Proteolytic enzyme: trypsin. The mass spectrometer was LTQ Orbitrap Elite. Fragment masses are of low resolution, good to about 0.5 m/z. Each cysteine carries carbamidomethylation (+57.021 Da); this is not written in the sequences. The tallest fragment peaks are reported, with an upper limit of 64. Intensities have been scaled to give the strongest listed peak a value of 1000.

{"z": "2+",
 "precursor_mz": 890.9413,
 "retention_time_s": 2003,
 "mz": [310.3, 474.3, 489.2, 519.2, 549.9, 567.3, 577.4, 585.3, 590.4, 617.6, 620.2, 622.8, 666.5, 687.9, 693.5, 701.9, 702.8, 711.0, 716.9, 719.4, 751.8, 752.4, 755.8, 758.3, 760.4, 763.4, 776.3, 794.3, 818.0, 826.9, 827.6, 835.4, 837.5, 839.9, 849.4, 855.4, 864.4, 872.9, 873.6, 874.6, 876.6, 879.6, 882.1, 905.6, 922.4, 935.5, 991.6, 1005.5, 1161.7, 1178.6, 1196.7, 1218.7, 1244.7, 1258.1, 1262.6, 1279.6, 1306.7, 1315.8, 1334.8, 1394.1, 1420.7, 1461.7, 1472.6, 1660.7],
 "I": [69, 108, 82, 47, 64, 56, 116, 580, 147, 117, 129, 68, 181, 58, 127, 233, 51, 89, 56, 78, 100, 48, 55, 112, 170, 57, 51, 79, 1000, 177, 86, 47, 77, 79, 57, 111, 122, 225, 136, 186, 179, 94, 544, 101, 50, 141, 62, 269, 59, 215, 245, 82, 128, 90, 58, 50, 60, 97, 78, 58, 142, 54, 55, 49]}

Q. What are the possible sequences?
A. RYHQPGHEGVTSAVDK
How sure: 99%

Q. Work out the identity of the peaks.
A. 519.2 y5, 620.2 y6, 719.4 y7, 776.3 y8, 905.6 y9, 1196.7 y12, 1461.7 y14, 585.3 b4, 876.6 b7, 1005.5 b8, 1161.7 b10, 1262.6 b11, 1420.7 b13, 711.0 b13^2, 760.4 b14^2, 818.0 b15^2, 1178.6 y12-18, 1306.7 y13-18, 567.3 b4-18, 1244.7 b11-18, 882.1 p-18^2

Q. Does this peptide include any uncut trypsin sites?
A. 1 missed: after R1.

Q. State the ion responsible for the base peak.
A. m/z 818.0 corresponds to b15^2, i.e. the first 15 residues (RYHQPGHEGVTSAVD), charge 2+.

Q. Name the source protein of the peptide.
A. Tetraspanin (A0A8C0RS02), residues 617 to 632; it is shared, with other genes numbering 1.

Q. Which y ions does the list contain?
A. y5, y6, y7, y8, y9, y12 and y14.